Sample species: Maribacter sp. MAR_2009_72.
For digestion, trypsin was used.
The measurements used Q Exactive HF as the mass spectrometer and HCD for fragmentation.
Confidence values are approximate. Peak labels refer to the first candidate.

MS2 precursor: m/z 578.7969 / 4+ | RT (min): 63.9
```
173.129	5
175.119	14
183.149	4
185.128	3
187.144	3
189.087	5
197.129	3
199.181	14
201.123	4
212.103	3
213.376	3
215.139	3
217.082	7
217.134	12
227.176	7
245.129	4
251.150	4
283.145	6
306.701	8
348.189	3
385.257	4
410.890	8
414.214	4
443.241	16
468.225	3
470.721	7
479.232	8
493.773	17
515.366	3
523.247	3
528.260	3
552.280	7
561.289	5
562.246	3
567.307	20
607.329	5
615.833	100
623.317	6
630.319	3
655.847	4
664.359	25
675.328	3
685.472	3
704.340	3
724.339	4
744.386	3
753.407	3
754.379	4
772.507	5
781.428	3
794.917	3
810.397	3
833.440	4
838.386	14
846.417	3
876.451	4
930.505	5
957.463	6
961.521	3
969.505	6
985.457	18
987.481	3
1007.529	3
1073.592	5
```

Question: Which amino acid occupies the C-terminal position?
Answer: R (arginine).

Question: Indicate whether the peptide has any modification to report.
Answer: No, none to report.

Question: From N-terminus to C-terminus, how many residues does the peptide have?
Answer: 19 residues long.

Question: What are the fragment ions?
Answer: y1+ = 175.119, internal-ST = 189.087, internal-FP-CO = 217.134, internal-FP = 245.129, internal-LH = 251.150, a2+ = 283.145, y5++ = 306.701, y3+ = 385.257, y11+++ = 410.890, internal-YLH = 414.214, y12+++ = 443.241, y9++ = 493.773, internal-LHYN = 528.260, b4+ = 561.289, y10++ = 567.307, y11++ = 615.833, y16+++ = 630.319, y12-NH3++ = 655.847, y12++ = 664.359, b5+ = 724.339, y7-NH3+ = 781.428, y14++ = 794.917, a6+ = 810.397, b6+ = 838.386, y15++ = 876.451, a7+ = 957.463, y9-NH3+ = 969.505, b7+ = 985.457

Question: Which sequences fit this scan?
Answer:
1. FYLHYNFPPFSTGEARPIR (prob. 0.99)

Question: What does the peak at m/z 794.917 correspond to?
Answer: Ion: y14++. m/z: 794.917. Corresponds to the last 14 residues (NFPPFSTGEARPIR), charge 2+.

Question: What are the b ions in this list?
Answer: b4, b5, b6 and b7.